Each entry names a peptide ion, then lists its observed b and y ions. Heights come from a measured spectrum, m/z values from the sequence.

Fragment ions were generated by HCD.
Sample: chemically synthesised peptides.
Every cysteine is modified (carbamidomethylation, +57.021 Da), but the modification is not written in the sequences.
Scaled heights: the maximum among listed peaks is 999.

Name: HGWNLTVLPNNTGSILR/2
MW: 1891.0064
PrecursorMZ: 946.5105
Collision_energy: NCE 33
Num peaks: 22
175.119 210 y1
195.088 579 b2
288.203 40 y2
381.167 240 b3
495.210 230 b4
545.341 20 y5
608.294 270 b5
646.388 40 y6
709.342 90 b6
746.371 20 b14(2+)
760.431 30 y7
808.410 180 b7
874.474 20 y8
921.494 230 b8
971.527 999 y9
1084.611 519 y10
1183.679 270 y11
1284.727 390 y12
1397.811 150 y13
1511.854 200 y14
1697.933 120 y15
1754.955 60 y16

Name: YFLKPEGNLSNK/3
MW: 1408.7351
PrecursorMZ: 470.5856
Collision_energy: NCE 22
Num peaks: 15
147.113 20 y1
261.156 20 y2
311.139 220 b2
348.188 60 y3
424.223 10 b3
429.719 120 y8(2+)
461.272 40 y4
475.243 10 b8(2+)
493.767 180 y9(2+)
550.309 999 y10(2+)
575.315 10 y5
623.843 719 y11(2+)
632.336 30 y6
858.432 360 y8
949.478 20 b8

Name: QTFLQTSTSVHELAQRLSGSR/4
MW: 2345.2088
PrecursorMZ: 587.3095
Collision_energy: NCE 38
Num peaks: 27
175.119 260 y1
230.114 120 b2
319.172 30 y3
377.182 40 b3
402.228 30 y7(2+)
406.204 70 y4
418.562 330 y11(3+)
437.746 60 y8(2+)
451.585 60 y12(3+)
480.595 70 y13(3+)
494.288 340 y9(2+)
514.278 60 y14(3+)
519.289 90 y5
543.289 100 y15(3+)
558.810 579 y10(2+)
576.971 60 y16(3+)
618.325 40 b5
627.339 999 y11(2+)
676.873 340 y12(2+)
720.389 519 y13(2+)
770.913 400 y14(2+)
772.391 30 b14(2+)
814.429 460 y15(2+)
864.953 460 y16(2+)
928.982 150 y17(2+)
985.524 30 y18(2+)
987.569 40 y9

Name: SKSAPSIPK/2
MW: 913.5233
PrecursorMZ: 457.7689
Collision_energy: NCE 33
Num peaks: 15
147.113 240 y1
216.134 260 b2
244.166 999 y2
303.166 40 b3
357.250 40 y3
374.203 40 b4
414.253 50 y8(2+)
444.282 20 y4
471.256 20 b5
541.334 250 y5
558.288 30 b6
612.372 120 y6
671.372 70 b7
699.404 490 y7
768.425 30 b8

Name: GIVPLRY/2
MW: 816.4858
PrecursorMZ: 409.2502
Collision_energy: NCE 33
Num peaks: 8
171.113 210 b2
182.081 60 y1
270.181 40 b3
274.663 230 y4(2+)
338.182 40 y2
451.266 90 y3
548.319 999 y4
647.388 210 y5